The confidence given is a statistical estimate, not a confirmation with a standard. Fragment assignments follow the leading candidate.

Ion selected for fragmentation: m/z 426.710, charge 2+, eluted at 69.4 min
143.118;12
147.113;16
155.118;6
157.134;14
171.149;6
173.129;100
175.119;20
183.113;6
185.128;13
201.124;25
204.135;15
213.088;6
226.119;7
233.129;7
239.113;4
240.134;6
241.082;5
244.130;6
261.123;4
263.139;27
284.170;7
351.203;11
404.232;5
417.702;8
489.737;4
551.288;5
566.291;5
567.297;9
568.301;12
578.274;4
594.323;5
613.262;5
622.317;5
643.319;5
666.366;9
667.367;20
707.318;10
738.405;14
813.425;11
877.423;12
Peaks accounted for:
- 147.113: y1 +K
- 204.135: y2 +G
- 351.203: y3 +F
- 594.323: y5 +DK
- 241.082: b2-H2O
- 417.702: precursor-H2O^2
Proposed peptides:
- EEDKFGK - 80%
Observed mass: 851.405 Da

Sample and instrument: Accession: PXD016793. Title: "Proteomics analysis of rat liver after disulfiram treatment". The sample was obtained from Rattus norvegicus. Sample conditions: strain: Sprague-Dawley; material: liver; treatment: disulfiram; dose: 100 mg/kg body weight; medium: standard diet; time: 12 weeks. Proteolysis: trypsin. Instrument and fragmentation method: Q Exactive, HCD.